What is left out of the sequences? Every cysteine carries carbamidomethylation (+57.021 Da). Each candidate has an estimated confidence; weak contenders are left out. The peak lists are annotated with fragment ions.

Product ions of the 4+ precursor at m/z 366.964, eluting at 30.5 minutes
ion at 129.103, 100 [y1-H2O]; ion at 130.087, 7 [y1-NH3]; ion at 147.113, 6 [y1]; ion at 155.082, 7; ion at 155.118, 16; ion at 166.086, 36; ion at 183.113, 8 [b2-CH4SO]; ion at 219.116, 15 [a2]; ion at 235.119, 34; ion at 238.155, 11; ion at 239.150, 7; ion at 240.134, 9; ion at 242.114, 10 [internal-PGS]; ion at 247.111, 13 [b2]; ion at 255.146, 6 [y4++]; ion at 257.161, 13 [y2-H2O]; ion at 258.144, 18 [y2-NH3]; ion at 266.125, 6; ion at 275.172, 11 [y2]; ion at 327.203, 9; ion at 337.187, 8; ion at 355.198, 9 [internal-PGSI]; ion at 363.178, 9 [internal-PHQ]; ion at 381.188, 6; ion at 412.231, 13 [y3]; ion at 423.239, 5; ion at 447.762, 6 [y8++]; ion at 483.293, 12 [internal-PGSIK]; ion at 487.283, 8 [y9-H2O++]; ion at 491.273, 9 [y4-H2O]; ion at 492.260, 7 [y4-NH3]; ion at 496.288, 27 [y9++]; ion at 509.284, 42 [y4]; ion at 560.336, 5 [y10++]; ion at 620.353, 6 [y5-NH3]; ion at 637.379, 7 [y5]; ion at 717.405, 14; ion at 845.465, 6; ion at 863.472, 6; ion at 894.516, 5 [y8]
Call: VM(+15.99)VKPGSIKPHQK, 99%
PTMs: oxidation on M2
Molecular formula: C65H113N19O17S
Share of listed intensity explained: 67%
Bonds covered: 9 of 12
Source protein: Elongation factor Tu, mitochondrial (TUFM, P49411)
Residues: 342-354
Precursor neutral mass: 1463.827 Da
Order not shown by the fragments: V1-M2, G6-I8

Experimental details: The analysed material came from Homo sapiens. Dissociation method: HCD.